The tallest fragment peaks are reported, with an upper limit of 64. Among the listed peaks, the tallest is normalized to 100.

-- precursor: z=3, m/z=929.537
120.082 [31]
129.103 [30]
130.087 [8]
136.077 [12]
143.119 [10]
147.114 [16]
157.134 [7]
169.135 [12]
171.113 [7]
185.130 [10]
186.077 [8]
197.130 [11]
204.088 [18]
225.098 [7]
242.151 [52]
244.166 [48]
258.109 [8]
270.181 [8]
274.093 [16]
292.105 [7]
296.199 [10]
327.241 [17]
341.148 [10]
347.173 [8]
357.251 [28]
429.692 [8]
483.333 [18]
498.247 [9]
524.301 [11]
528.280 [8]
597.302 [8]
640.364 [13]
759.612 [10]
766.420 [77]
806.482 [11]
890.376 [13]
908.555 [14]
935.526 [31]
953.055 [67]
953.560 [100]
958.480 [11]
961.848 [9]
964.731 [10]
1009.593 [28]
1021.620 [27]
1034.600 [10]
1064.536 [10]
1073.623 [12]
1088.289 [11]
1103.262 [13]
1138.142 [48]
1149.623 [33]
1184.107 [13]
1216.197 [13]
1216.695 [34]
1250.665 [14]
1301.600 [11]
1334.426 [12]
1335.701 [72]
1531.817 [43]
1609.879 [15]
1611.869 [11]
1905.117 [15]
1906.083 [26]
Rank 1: ALGLGVEQLPVVFEDVVLHQATILPK isolated at M+1 - probable
Molecular formula: C130H213N31O36 | Explained intensity: 46% | Bond coverage: 10 of 25 | Source protein: Fatty acid synthase (FASN, P49327)
Identified fragments:
120.082,imm. F
129.103,y1-H2O
130.087,y1-NH3
147.114,y1
157.134,a2
185.130,b2
242.151,b3
244.166,y2
270.181,internal LGV
296.199,internal PVV
357.251,y3
640.364,b7
953.055,y17^2+
953.560,y17^2+ M+1
1009.593,y18^2+
1073.623,y19^2+
1138.142,y20^2+
1149.623,b22-H2O^2+
1216.197,y22^2+
1216.695,y22^2+ M+1

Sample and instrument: The biological material was derived from Homo sapiens. Recorded for this sample: strain: MDA-MB-231 bone tropic 1833 subclone; material: conditioned medium (secretome); treatment: normoxia (21% oxygen); time: 24 h; medium: serum-free DMEM; method: label-free. Enzyme used for proteolysis: trypsin. Fragmentation mode: HCD.